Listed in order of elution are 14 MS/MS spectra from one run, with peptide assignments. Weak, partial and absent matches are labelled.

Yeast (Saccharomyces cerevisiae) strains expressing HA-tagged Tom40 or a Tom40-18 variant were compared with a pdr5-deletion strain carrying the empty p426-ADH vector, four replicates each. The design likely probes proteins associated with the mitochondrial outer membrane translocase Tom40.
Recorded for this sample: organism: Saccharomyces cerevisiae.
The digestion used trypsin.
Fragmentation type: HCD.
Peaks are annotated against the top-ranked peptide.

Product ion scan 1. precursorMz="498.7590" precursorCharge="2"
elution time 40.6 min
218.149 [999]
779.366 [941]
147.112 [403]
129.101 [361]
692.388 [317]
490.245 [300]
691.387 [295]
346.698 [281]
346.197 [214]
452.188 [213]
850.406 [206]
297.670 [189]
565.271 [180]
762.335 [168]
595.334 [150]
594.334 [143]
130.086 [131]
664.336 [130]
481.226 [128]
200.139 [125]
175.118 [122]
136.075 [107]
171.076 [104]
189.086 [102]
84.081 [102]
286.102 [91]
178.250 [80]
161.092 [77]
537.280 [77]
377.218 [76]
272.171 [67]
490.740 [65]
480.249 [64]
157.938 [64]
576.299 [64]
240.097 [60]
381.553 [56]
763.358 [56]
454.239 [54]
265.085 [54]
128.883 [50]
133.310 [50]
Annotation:
K-NH3 immonium: 84.081
y1-H2O: 129.101
y1-NH3: 130.086
y1: 147.112
y2-H2O: 200.139
y2: 218.149
p-NH3^2+: 490.245
b6: 664.336
b7-NH3: 762.335
b7: 779.366
b8: 850.406
Assignment: KHPETADAK
Certainty: high
Close rivals: none close
Precursor mass error: -0.2 ppm

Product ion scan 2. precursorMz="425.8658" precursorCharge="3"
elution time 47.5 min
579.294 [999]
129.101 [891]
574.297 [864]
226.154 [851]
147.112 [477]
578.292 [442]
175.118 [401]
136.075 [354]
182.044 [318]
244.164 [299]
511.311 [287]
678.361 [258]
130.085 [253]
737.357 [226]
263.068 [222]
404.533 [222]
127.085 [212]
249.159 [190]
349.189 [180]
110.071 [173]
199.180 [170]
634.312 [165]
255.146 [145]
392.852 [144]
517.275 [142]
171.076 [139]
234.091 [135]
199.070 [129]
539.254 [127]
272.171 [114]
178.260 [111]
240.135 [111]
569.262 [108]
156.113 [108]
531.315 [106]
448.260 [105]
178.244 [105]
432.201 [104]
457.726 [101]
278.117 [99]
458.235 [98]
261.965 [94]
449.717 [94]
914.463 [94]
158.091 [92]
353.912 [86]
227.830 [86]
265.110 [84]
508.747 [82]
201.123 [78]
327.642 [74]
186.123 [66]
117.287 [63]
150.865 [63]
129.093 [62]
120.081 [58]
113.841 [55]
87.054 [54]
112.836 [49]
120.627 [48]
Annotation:
N immonium: 87.054
H immonium: 110.071
y1-H2O: 129.101
y1-NH3: 130.085
y1: 147.112
b2-CH4SO: 199.070
b2: 263.068
y3: 349.189
p-CH4SO^3+: 404.533
y4: 448.260
y8^2+: 457.726
y8: 914.463
Assignment: DM[Oxidation]VNNTHVAMK
Certainty: high
Close rivals: none close
Precursor mass error: +0.6 ppm

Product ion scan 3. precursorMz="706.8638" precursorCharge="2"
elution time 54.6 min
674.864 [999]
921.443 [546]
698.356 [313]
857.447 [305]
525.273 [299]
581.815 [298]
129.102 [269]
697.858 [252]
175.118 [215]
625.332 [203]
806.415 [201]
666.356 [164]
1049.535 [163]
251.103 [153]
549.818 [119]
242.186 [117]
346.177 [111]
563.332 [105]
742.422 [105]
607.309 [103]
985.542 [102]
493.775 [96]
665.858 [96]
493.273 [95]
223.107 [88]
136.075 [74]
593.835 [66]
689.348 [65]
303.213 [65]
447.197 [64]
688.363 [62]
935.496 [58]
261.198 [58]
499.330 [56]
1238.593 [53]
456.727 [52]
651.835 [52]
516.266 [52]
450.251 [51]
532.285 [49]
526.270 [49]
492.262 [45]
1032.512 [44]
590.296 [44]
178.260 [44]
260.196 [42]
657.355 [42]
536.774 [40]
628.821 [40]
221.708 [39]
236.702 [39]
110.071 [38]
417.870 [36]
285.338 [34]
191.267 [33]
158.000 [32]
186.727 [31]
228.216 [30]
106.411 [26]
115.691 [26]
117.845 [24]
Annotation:
Y immonium: 136.075
y1: 175.118
a2: 223.107
internal LK: 242.186
b2: 251.103
y2: 303.213
b3-H2O: 346.177
y3: 450.251
y8-CH4SO^2+: 493.273
y8-CH4SO^2+ iso1: 493.775
y4-CH4SO: 499.330
y8-H2O^2+: 516.266
y8^2+: 525.273
y9-CH4SO^2+: 549.818
y4: 563.332
y9^2+: 581.815
b5: 607.309
y10^2+: 625.332
p-CH4SO^2+: 674.864
p-H2O^2+: 697.858
p-NH3^2+: 698.356
y6-CH4SO: 742.422
y6: 806.415
y7-CH4SO: 857.447
y7: 921.443
y8-CH4SO: 985.542
y8-NH3: 1032.512
y8: 1049.535
b10: 1238.593
Assignment: YSLKDNEIM[Oxidation]KR
Certainty: very high
Close rivals: none close
Precursor mass error: +0.1 ppm

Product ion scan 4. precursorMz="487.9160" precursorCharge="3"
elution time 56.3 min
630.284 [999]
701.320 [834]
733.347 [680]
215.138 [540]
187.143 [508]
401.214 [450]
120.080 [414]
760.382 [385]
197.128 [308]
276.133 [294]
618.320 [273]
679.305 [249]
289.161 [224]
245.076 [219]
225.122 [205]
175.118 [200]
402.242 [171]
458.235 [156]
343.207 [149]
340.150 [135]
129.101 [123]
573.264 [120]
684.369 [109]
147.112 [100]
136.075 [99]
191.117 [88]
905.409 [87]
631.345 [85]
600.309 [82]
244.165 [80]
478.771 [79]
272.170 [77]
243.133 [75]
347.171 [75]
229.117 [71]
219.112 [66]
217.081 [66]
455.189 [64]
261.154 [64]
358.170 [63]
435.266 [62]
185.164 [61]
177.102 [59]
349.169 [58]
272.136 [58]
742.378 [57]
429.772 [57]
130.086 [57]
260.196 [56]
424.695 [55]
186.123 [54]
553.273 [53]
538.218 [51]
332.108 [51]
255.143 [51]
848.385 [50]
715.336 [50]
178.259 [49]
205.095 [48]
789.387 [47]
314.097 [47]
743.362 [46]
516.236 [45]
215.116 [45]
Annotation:
Y immonium: 136.075
y1: 175.118
a2: 185.164
y5^2+: 340.150
y3: 401.214
y4: 516.236
y5: 679.305
b6: 684.369
Assignment: IVKDNNVYDPER
Certainty: high
Close rivals: none close
Precursor mass error: +0.1 ppm

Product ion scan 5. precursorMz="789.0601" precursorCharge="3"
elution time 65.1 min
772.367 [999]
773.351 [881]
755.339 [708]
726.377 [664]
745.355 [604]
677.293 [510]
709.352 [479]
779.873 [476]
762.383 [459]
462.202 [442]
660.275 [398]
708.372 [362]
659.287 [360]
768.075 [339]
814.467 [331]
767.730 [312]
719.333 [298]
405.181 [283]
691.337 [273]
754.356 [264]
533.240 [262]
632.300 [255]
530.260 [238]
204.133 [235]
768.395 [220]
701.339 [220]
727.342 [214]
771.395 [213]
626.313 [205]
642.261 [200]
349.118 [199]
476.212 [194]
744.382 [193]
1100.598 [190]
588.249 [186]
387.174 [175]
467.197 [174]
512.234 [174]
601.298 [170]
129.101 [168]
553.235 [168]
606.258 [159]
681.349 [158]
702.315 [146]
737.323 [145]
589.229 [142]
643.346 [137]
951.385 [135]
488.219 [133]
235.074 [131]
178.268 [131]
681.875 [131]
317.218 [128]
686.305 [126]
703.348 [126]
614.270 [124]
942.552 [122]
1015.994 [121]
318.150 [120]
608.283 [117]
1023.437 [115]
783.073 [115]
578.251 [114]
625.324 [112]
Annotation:
y1-H2O: 129.101
y2: 204.133
y3: 317.218
b9-H2O^2+: 467.197
b11-H2O^2+: 553.235
p-CH4SO^3+: 767.730
y8: 814.467
y9: 942.552
b9: 951.385
Assignment: RDDSM[Oxidation]ATSAATAASAKPDALTIGK
Certainty: low
Close rivals: none close

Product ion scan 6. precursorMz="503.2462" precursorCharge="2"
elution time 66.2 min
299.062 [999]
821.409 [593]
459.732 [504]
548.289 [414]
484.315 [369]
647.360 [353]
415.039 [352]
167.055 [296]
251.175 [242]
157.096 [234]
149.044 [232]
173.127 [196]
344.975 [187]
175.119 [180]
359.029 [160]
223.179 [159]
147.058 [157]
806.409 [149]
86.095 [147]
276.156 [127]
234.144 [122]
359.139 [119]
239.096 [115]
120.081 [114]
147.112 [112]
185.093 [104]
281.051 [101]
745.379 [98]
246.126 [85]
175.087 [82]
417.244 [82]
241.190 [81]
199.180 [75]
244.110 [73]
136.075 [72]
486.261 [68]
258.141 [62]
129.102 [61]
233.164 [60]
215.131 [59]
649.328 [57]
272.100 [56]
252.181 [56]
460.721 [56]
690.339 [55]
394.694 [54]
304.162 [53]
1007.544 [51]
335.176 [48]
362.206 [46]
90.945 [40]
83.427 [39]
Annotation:
L/I immonium: 86.095
a2: 157.096
y1: 175.119
b2: 185.093
y2: 304.162
b3: 359.139
y3: 417.244
y7^2+: 459.732
y4: 548.289
y5: 647.360
y6: 821.409
Assignment: SPC[+71.0371]VMIER
Certainty: high
Close rivals: none close

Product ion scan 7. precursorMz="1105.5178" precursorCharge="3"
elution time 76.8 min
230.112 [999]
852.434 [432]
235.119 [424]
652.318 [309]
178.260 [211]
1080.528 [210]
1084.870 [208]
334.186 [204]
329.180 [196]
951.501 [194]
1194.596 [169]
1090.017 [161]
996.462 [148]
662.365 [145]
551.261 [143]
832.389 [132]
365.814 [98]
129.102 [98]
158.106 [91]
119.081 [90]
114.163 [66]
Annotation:
y1-H2O: 129.102
b2: 230.112
internal PH: 235.119
b3: 329.180
internal VPH: 334.186
y4: 551.261
y5: 652.318
b6: 662.365
y7: 852.434
y8: 951.501
y9: 1080.528
y10: 1194.596
Assignment: TQVPHVYTM[+15.9949]SPTKEEM[+15.9949]TQNEVSITC[+71.0371]MVK
Certainty: high
Close rivals: none close

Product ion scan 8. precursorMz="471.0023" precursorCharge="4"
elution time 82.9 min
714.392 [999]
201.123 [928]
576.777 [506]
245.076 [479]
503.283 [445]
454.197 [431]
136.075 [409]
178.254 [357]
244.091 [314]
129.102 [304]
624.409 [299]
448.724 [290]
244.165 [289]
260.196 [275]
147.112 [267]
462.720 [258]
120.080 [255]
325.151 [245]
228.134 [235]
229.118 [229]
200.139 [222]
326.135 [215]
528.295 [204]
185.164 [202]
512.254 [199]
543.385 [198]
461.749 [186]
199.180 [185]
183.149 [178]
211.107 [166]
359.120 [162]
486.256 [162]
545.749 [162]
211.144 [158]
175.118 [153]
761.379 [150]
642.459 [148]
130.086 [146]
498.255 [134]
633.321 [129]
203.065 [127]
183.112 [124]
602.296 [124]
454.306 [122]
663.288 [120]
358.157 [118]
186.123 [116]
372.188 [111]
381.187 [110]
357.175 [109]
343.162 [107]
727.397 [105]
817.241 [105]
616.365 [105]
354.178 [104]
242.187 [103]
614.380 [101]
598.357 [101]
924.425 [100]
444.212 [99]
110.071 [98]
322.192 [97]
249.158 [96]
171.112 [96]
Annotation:
H immonium: 110.071
y1-H2O: 129.102
y1-NH3: 130.086
Y immonium: 136.075
y1: 147.112
b2: 171.112
y2-H2O: 242.187
y2: 260.196
internal LNE: 357.175
b7-H2O^2+: 372.188
b7^2+: 381.187
b8^2+: 462.720
y4-NH3: 486.256
b13^3+: 498.255
y4: 503.283
b9^2+: 512.254
b10^2+: 576.777
y5-H2O: 598.357
y5: 616.365
b11^2+: 633.321
b7: 761.379
b8: 924.425
Assignment: LGQSHTHYVELLNEIK
Certainty: very high
Close rivals: none close
Precursor mass error: +0.5 ppm

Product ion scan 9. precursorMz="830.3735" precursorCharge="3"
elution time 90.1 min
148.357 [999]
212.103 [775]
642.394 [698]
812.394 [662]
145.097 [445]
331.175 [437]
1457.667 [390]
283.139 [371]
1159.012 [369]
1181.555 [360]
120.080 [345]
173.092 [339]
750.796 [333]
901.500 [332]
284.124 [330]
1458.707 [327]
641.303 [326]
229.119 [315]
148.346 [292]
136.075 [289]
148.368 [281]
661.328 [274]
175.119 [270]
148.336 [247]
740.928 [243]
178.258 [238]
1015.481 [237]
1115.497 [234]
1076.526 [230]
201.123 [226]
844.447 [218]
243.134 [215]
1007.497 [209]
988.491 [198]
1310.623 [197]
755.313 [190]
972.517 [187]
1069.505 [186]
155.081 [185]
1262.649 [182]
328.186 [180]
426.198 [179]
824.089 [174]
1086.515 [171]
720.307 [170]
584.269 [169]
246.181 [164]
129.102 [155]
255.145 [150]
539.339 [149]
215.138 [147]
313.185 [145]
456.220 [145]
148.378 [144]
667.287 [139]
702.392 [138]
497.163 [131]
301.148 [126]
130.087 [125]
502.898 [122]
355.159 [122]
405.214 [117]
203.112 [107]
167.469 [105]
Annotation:
F immonium: 120.080
Y immonium: 136.075
a2: 145.097
b2-H2O: 155.081
b2: 173.092
y1: 175.119
y5-NH3^2+: 313.185
y5: 642.394
y7: 844.447
y18^2+: 1115.497
y19^2+: 1159.012
y9: 1181.555
y11: 1457.667
Assignment: TASSNDDDLIFEC[+71.0371]YSDPELKR
Certainty: high
Close rivals: none close

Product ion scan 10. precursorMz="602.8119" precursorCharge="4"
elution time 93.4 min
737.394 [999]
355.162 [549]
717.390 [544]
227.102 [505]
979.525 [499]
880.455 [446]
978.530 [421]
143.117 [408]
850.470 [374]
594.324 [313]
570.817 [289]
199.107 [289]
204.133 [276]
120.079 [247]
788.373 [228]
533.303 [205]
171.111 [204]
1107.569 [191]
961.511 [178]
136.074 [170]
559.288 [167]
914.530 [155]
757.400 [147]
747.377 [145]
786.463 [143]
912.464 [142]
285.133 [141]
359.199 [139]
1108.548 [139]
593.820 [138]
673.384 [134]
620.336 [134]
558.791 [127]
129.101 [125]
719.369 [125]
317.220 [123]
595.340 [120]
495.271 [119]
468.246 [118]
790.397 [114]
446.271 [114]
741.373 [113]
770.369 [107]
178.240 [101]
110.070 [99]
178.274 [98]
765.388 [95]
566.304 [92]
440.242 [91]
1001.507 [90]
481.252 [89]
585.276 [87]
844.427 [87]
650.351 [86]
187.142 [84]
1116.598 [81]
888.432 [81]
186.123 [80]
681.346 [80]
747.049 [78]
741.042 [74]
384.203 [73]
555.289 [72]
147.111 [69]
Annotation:
H immonium: 110.070
F immonium: 120.079
Y immonium: 136.074
a2: 143.117
b2: 171.111
internal GK: 186.123
internal FH: 285.133
y7^2+: 359.199
internal FHV: 384.203
y4: 446.271
y9-H2O^2+: 481.252
internal PIFH: 495.271
y5: 533.303
y10^2+: 558.791
y10^2+ iso1: 559.288
y6: 620.336
y7: 717.390
y13^2+: 737.394
internal PIFHVY: 757.400
b8-H2O: 770.369
b8: 788.373
y8: 880.455
y9-H2O: 961.511
y9: 979.525
b21-H2O^2+: 1108.548
y10: 1116.598
Assignment: GLETGKDSFPIFHVYPSSSLAR
Certainty: high
Close rivals: none close
Precursor mass error: +0.5 ppm

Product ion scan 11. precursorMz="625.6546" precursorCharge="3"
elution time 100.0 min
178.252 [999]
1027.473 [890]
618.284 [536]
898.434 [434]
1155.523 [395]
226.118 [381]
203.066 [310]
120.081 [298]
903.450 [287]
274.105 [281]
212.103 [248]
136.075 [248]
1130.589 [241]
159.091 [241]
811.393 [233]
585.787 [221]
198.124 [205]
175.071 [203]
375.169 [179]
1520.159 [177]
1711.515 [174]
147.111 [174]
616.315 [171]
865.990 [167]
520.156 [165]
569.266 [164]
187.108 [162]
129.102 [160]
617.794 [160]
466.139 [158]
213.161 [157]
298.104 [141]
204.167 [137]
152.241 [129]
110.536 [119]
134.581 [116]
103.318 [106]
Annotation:
F immonium: 120.081
y1-H2O: 129.102
y1: 147.111
a2: 175.071
b2: 203.066
b3: 274.105
y10^2+: 616.315
y7: 903.450
y9: 1130.589
Assignment: SDAASVLTNLETFHELK
Certainty: high
Close rivals: none close
Precursor mass error: -0.1 ppm

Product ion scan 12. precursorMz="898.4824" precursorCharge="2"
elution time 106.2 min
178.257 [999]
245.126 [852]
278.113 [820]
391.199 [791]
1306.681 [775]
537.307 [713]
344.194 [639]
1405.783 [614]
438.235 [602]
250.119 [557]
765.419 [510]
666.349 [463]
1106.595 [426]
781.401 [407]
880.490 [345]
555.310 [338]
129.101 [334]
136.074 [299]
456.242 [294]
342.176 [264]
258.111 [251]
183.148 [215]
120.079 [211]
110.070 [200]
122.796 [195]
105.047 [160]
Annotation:
y1-H2O: 129.101
Y immonium: 136.074
a2: 250.119
b2: 278.113
internal NQV: 342.176
b3: 391.199
y6: 666.349
y7: 765.419
y10: 1106.595
y12: 1306.681
y13: 1405.783
Assignment: NYIVSLNQVVGYLGEK
Certainty: high
Close rivals: none close
Precursor mass error: -0.8 ppm

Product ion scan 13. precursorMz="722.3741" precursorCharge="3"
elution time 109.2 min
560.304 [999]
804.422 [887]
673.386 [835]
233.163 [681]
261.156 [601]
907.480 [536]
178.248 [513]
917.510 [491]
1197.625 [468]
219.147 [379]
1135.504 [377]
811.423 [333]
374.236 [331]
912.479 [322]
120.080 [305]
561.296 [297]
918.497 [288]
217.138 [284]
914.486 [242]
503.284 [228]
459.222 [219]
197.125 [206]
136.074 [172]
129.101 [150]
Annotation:
F immonium: 120.080
y1-H2O: 129.101
a2: 233.163
b2: 261.156
y4: 374.236
b4: 503.284
y6: 560.304
y7: 673.386
y8: 804.422
y9: 917.510
b10: 1135.504
Assignment: LFLEDETTEGIIMLGEIGGK
Certainty: high
Close rivals: none close
Precursor mass error: +1.4 ppm

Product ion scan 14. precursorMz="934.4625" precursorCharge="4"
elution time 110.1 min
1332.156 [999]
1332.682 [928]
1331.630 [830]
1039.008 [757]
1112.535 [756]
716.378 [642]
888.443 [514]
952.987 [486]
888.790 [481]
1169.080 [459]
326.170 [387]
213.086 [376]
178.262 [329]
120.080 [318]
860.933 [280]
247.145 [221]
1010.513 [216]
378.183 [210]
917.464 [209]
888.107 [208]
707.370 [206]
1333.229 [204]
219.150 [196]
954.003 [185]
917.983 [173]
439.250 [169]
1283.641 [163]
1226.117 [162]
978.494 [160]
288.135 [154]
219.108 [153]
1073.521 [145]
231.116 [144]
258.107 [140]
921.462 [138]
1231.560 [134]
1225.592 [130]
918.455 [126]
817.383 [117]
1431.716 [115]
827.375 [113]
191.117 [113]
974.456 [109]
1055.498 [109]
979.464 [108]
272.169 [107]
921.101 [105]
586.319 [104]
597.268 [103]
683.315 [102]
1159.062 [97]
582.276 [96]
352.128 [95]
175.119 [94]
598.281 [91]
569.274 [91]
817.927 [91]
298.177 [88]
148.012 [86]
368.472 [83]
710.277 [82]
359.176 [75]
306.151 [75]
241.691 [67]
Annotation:
F immonium: 120.080
y1: 175.119
a2: 191.117
b3-H2O: 288.135
b3: 306.151
internal PDI: 326.170
b4-H2O: 359.176
internal MVF: 378.183
a6: 569.274
b6: 597.268
y5: 707.370
y11^2+: 716.378
b8: 827.375
y14^2+: 860.933
y23^3+: 888.107
y23^3+ iso1: 888.443
y15^2+: 917.464
y16^2+: 952.987
b9: 974.456
y7: 978.494
y17^2+: 1010.513
y18^2+: 1039.008
b10-H2O: 1055.498
b10: 1073.521
y19^2+: 1112.535
y20^2+: 1169.080
Assignment: FASAGYMVFVPDILFGDAISSDKPIDRDAWFQR
Certainty: very high
Close rivals: none close
Precursor mass error: -0.8 ppm